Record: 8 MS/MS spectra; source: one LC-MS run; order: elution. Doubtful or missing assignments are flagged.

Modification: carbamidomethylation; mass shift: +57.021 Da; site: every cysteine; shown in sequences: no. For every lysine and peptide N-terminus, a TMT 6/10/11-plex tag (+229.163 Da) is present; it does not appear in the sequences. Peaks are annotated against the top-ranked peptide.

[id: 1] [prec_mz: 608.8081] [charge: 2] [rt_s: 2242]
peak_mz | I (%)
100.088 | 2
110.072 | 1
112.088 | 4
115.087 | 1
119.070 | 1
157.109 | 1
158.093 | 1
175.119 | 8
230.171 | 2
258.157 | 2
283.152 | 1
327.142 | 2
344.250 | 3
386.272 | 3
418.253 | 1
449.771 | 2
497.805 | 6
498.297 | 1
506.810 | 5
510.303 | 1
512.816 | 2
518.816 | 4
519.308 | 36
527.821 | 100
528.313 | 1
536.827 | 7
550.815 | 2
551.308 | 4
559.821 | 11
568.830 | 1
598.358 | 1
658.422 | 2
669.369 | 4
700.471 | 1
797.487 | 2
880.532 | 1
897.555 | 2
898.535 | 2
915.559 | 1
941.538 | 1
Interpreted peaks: y1 = 175.119; b1 = 386.272; y1-H2O = 157.109; y1-NH3 = 158.093; y2-CH4SO = 258.157; b4-NH3 = 598.358; b6-H3PO4 = 797.487; precursor-H3PO4++ = 559.821; immonium R-NH3 = 112.088; whole tag = 230.171
Interpretation: RAASLS(+79.97)M(+15.99)R (0.55) / RAAS(+79.97)LSM(+15.99)R (0.30)

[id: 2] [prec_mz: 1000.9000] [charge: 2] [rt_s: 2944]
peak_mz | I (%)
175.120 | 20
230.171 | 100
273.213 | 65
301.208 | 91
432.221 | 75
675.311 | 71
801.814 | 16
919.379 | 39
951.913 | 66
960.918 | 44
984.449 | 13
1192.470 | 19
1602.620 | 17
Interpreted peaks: y1 = 175.120; y3 = 432.221; y5 = 675.311; y7 = 919.379; y10 = 1192.470; b1 = 301.208; y14-H3PO4 = 1602.620; y14-H3PO4++ = 801.814; b8-H3PO4 = 984.449; a1 = 273.213; precursor-H3PO4++ = 951.913; whole tag = 230.171
Interpretation: APES(+79.97)DTGDEDQDQER (0.90)

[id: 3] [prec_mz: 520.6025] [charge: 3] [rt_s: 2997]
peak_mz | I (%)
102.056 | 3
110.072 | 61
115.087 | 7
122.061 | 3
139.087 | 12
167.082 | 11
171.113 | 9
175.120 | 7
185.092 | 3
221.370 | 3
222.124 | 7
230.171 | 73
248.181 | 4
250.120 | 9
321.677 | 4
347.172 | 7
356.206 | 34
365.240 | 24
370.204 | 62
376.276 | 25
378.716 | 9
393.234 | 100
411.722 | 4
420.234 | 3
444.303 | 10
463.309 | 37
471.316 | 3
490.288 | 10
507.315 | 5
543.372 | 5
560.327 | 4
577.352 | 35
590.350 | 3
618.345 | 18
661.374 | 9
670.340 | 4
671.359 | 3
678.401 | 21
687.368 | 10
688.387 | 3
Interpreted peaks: y1 = 376.276; y2 = 463.309; y3 = 577.352; y4 = 678.401; b1 = 393.234; b2 = 490.288; b3 = 618.345; y3-NH3 = 560.327; y4-NH3 = 661.374; b4-H3PO4 = 687.368; a1 = 365.240; a3 = 590.350; whole tag = 230.171
Interpretation: YPQS(+79.97)PTNSK (0.99)

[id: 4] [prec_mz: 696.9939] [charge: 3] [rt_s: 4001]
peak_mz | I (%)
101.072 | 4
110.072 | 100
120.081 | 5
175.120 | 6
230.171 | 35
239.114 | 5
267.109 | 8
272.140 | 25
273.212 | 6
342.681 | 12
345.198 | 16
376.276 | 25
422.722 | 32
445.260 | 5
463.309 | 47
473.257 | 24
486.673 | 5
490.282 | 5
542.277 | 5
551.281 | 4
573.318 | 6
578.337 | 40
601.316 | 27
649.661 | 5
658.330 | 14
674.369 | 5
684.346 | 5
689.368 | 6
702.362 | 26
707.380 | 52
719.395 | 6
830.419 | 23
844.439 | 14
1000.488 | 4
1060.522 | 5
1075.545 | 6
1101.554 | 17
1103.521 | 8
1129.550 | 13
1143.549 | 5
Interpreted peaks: y1 = 376.276; y2 = 463.309; y3 = 578.337; y4 = 707.380; y5 = 844.439; y5++ = 422.722; b1 = 345.198; b2 = 473.257; b3 = 601.316; b4 = 702.362; b5 = 830.419; y4-H2O = 689.368; y7-H3PO4 = 1060.522; b4-H2O = 684.346; b7-H3PO4 = 1000.488; a2 = 445.260; a3 = 573.318; a4 = 674.369; int(HE-CO) = 239.114; int(HE) = 267.109; immonium Q = 101.072; immonium H = 110.072; immonium F = 120.081; whole tag = 230.171
Interpretation: DQQTQTS(+79.97)FHEDSK (0.75) / DQQTQT(+79.97)SFHEDSK (0.20)

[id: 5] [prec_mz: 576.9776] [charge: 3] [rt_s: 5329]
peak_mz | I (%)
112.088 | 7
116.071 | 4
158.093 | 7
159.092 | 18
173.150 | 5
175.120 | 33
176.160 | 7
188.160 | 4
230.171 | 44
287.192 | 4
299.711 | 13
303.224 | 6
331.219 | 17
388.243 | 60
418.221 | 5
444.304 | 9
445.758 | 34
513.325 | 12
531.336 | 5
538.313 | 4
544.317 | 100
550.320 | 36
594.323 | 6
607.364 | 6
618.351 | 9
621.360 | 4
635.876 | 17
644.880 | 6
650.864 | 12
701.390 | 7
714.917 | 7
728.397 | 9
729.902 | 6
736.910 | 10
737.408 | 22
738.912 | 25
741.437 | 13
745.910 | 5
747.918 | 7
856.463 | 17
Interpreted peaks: y1 = 175.120; y3 = 418.221; y4++ = 388.243; y5++ = 445.758; b1 = 331.219; b2 = 444.304; y1-NH3 = 158.093; y8-H3PO4++ = 594.323; y9-H3PO4++ = 650.864; b3-H3PO4 = 513.325; b5-H3PO4 = 741.437; b6-H3PO4 = 856.463; b7-H3PO4++ = 607.364; b8-H3PO4++ = 635.876; a1 = 303.224; precursor-H3PO4+++ = 544.317; immonium R-NH3 = 112.088; immonium W = 159.092; whole tag = 230.171
Interpretation: TLS(+79.97)LDDKGWR (0.99)

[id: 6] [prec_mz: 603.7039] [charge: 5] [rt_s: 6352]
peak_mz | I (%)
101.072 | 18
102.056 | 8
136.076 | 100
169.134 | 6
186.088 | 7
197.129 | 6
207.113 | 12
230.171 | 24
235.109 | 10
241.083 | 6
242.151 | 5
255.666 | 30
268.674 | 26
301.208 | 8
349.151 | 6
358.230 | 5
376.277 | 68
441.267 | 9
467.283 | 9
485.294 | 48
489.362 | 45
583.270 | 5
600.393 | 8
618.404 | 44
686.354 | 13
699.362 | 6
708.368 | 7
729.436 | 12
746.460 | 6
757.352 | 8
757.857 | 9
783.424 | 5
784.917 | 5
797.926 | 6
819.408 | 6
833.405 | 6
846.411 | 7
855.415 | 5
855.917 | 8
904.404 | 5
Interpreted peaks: y1 = 376.277; y2 = 489.362; y3 = 618.404; y4 = 746.460; b1 = 301.208; b3 = 583.270; b14++ = 904.404; y3-H2O = 600.393; y4-NH3 = 729.436; b3-H3PO4 = 485.294; b12-H3PO4++ = 757.352; b14-H3PO4++ = 855.415; int(PV-CO) = 169.134; int(QG) = 186.088; int(PV) = 197.129; int(YA-CO) = 207.113; int(YA) = 235.109; int(LQ) = 242.151; int(YAN) = 349.151; immonium Q = 101.072; immonium E = 102.056; immonium Y = 136.076; whole tag = 230.171; b12-H3PO4++ M+1 = 757.857; b14-H3PO4++ M+1 = 855.917
Interpretation: ATT(+79.97)PPNQGRPDS(+79.97)PVYANLQELK (0.70) / AT(+79.97)TPPNQGRPDS(+79.97)PVYANLQELK (0.20)

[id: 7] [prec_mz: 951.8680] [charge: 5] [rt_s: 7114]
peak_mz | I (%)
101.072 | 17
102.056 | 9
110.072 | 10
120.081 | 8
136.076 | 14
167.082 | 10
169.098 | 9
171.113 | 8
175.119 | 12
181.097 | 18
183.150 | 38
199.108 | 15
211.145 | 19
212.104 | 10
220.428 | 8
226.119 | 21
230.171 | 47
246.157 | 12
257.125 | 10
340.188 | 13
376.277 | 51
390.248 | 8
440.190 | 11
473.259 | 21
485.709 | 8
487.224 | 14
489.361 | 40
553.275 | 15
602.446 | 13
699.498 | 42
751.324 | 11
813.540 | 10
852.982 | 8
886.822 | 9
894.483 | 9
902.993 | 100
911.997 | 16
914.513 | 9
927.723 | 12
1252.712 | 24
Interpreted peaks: none
Interpretation: no peptide assigned

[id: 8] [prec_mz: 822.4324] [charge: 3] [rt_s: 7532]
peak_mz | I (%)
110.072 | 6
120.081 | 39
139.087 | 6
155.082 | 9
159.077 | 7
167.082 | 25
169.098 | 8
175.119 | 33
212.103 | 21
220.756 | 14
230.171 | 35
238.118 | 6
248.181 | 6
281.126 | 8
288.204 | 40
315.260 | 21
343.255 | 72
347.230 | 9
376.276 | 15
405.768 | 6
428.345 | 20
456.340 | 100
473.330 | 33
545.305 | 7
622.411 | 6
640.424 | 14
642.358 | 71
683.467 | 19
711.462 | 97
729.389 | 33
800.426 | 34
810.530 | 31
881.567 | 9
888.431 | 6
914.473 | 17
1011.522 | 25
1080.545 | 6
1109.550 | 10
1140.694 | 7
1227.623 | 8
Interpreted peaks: y1 = 175.119; y2 = 288.204; y5 = 545.305; y6 = 642.358; y7 = 729.389; y8 = 800.426; y9 = 914.473; y10 = 1011.522; b1 = 343.255; b2 = 456.340; b4 = 640.424; b5 = 711.462; b6 = 810.530; b7 = 881.567; b10 = 1140.694; y11-H3PO4 = 1080.545; y12-H3PO4 = 1227.623; b4-H2O = 622.411; a1 = 315.260; a2 = 428.345; a5 = 683.467; int(PG) = 155.082; int(SA) = 159.077; int(PN) = 212.103; immonium F = 120.081; whole tag = 230.171
Interpretation: LIPSAVATGTFS(+79.97)PNASPGAEIR (0.98)

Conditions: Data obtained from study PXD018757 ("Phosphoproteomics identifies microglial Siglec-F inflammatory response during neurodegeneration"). The sample derives from Mus musculus. The sample: method: TMT labelled, phosphopeptide enrichment, LC-MS/MS. Proteolytic enzyme: trypsin. Fragmentation: HCD.